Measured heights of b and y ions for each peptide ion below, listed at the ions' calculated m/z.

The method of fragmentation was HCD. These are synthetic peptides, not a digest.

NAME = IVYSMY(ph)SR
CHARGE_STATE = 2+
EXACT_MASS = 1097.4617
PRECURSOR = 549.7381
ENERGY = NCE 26
175.119 7 y1
213.160 38 b2
318.614 1 y4^2
376.223 3 b3
443.662 18 y6^2
505.181 7 y3
636.221 12 y4
723.253 36 y5
886.316 100 y6
985.385 8 y7
$$$$

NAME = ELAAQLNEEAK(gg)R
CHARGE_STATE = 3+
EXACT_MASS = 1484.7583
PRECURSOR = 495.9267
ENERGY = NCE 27
175.119 25 y1
243.134 22 b2
244.651 2 y3^2
314.171 6 b3
373.693 7 y5^2
385.208 4 b4
417.257 26 y2
430.715 22 y6^2
487.257 47 y7^2
488.294 72 y3
513.267 13 b5
551.286 38 y8^2
586.805 55 y9^2
617.337 83 y4
622.323 54 y10^2
626.351 4 b6
678.865 4 y11^2
740.394 2 b7
746.379 75 y5
860.422 100 y6
869.436 3 b8
973.506 55 y7
998.479 3 b9
1101.565 4 y8
$$$$

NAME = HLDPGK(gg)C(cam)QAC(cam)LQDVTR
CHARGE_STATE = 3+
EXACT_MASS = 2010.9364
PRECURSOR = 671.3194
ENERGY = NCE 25
175.119 13 y1
251.150 30 b2
366.177 59 b3
375.235 9 y3
381.698 6 b6^2
446.221 8 y7^2
461.714 11 b7^2
490.262 14 y4
525.743 17 b8^2
561.261 22 b9^2
618.321 39 y5
625.784 11 y10^2
641.277 19 b10^2
697.819 12 b11^2
731.405 27 y6
762.389 11 b6
823.891 100 y13^2
881.404 49 y14^2
891.435 58 y7
962.472 42 y8
1250.562 11 y10
$$$$

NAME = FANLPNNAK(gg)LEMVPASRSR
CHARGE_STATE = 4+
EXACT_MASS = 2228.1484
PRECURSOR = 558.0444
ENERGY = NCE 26
175.119 1 y1
219.113 15 b2
333.156 18 b3
337.191 2 y6^2
418.252 7 y3
446.240 5 b4
452.245 5 y8^2
463.254 3 y11^3
486.933 3 y12^3
516.766 12 y9^2
524.947 3 y13^3
543.293 1 b5
573.308 23 y10^2
595.313 100 y15^3
633.007 16 y16^3
656.676 2 b17^3
657.336 2 b6
671.022 10 y17^3
673.374 4 y6
694.377 10 y11^2
694.701 8 y18^3
729.896 5 y12^2
771.378 3 b7
786.917 4 y13^2
843.939 5 y14^2
892.465 38 y15^2
903.483 4 y8
$$$$

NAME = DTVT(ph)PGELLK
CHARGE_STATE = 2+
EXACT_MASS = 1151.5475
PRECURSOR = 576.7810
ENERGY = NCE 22
147.113 26 y1
217.082 38 b2
260.197 11 y2
316.150 14 b3
373.281 11 y3
468.744 77 y8^2
497.164 22 b4
519.268 19 y9^2
656.398 100 y6
837.412 87 y7
936.480 48 y8
1006.449 8 b9
$$$$

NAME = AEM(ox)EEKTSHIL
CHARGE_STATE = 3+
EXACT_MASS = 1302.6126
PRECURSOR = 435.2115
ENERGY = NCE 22
132.102 9 y1
201.087 19 b2
245.186 6 y2
348.122 3 b3
367.655 1 b6^2
469.277 2 y4
477.165 4 b4
478.756 4 y8^2
530.224 34 b9^2
552.274 100 y9^2
570.325 6 y5
586.766 8 b10^2
606.208 2 b5
616.795 54 y10^2
922.382 1 b8
$$$$

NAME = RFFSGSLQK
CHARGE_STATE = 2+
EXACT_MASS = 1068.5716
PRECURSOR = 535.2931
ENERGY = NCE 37
147.113 35 y1
275.171 9 y2
304.177 3 b2
341.669 2 b6^2
388.255 2 y3
451.245 4 b3
538.277 6 b4
595.299 22 b5
619.341 1 y6
682.331 100 b6
766.409 3 y7
795.415 66 b7
913.478 2 y8
923.473 28 b8
$$$$

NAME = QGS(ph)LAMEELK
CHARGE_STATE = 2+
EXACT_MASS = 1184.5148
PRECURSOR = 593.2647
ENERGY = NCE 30
147.113 26 y1
186.087 6 b2
260.197 32 y2
353.086 3 b3
389.239 13 y3
518.282 32 y4
649.323 81 y5
720.360 100 y6
833.444 12 y7
1000.442 5 y8
1057.464 5 y9
$$$$

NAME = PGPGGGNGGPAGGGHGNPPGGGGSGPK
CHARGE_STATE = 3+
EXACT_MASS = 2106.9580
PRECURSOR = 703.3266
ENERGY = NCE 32
155.081 19 b2
244.166 7 y2
301.187 7 y3
357.182 5 y9^2
405.709 45 y10^2
559.771 5 y13^2
564.253 24 b15^2
592.763 21 b16^2
616.305 5 y8
645.303 10 y16^2
649.785 71 b17^2
698.311 14 b18^2
713.358 36 y9
729.348 12 y18^2
786.369 14 y20^2
810.410 100 y10
871.901 7 y22^2
876.396 7 b12
900.412 7 y23^2
924.453 12 y11
928.923 14 y24^2
977.449 10 y25^2
981.475 24 y12
990.439 7 b14
1005.960 7 y26^2
1127.498 7 b15
1298.562 7 b17
$$$$

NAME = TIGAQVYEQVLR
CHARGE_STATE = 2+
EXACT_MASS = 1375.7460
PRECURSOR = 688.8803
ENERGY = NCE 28
175.119 11 y1
215.139 34 b2
272.160 25 b3
288.203 8 y2
343.198 10 b4
387.271 5 y3
404.222 1 y6^2
471.256 6 b5
515.330 12 y4
517.785 1 y8^2
553.304 2 y9^2
570.325 6 b6
638.356 5 y11^2
644.373 22 y5
807.436 82 y6
906.504 57 y7
1034.563 38 y8
1105.600 11 y9
1162.621 100 y10
$$$$